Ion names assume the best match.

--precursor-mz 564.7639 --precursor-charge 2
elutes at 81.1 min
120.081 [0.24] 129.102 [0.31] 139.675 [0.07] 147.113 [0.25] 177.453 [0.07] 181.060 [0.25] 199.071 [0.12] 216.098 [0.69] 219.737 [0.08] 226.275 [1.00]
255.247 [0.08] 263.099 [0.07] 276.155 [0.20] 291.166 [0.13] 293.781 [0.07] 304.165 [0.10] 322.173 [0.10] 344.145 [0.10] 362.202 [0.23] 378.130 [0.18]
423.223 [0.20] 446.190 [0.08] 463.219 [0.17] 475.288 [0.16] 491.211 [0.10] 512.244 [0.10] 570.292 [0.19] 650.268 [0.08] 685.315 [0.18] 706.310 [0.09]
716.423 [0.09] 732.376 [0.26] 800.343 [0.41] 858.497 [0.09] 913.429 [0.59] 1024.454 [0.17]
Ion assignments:
| m/z | ion |
|---|---|
| 147.113 | y1 +K |
| 276.155 | y2 +E |
| 423.223 | y3 +F |
| 570.292 | y4 +F |
| 685.315 | y5 +D |
| 800.343 | y6 +D |
| 913.429 | y7 +L |
| 216.098 | b2 +SQ |
| 706.310 | b6 |
| 129.102 | y1-18 |
| 1024.454 | y8-17 |
| 512.244 | y8-18^2 |
| 199.071 | b2-17 |
| 344.145 | int LDD |
| 378.130 | int DDF |
| 491.211 | int LDDF |
| 120.081 | F immonium |
Candidate: SQLDDFFEK
Certainty: very high
Mods: none
Chemical formula: C51H73N11O18
Theoretical neutral mass: 1127.5135 Da
Share of listed intensity explained: 57%
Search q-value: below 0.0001
Protein match: Uncharacterized protein (CHLRE_16g677000v5, A0A2K3CVB0)
Protein's organism: Chlamydomonas reinhardtii
Observed mass: 1127.513 Da

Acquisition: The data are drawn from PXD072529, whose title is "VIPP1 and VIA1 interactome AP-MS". Species listed for the study: Synechocystis sp. PCC 6803 and Chlamydomonas reinhardtii. Sample details: extract: co-immunoprecipitation eluate, in-gel trypsin digest. Digest: trypsin. The technique used to fragment the peptides was HCD.